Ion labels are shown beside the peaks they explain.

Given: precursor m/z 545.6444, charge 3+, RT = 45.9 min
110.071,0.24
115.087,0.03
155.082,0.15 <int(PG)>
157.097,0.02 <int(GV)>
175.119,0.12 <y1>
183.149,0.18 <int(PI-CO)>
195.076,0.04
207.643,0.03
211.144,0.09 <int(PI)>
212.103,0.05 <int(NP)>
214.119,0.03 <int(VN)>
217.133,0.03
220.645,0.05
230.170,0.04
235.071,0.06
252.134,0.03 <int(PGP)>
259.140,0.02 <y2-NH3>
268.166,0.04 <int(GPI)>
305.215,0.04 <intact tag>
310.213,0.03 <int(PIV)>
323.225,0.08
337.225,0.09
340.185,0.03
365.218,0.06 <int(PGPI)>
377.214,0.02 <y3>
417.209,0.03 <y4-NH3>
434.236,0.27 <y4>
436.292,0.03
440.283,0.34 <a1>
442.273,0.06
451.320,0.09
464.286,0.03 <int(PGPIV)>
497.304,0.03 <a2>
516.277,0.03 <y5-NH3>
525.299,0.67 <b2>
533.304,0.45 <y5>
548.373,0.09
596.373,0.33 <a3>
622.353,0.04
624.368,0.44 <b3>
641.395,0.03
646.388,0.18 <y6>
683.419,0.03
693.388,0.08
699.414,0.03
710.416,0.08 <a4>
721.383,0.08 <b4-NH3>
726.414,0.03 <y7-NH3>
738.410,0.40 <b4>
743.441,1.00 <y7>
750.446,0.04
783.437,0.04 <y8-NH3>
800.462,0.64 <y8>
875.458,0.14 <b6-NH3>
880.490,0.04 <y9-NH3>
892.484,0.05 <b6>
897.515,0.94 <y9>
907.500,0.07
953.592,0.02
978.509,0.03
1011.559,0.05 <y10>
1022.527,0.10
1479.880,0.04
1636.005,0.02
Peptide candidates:
  (tmtpro)-YGVNPGPIVGTTR | 99%
Modifications: a TMTpro tag on the N-terminus
Chemical formula: C67[13C]7H120N18[15N]2O21
Calculated mass: 1633.9112 Da
Mass error: +0.1 ppm
Share of listed intensity explained: 82%
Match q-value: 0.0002
From protein: Lamina-associated polypeptide 2, isoform beta (Tmpo, Q62733)
Organism: Rattus norvegicus
Measured neutral mass: 1633.911 Da
Order taken from the database: Y1-G2

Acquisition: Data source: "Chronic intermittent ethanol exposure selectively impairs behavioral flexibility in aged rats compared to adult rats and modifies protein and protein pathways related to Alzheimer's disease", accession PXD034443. The sample is from Rattus norvegicus. Sample details: material: hippocampus; time: young adult (8 weeks old at start); tmt mix: ethanol gavage and water gavage rats; fraction: 10. For digestion, trypsin was used. Spectra were acquired on Q Exactive HF.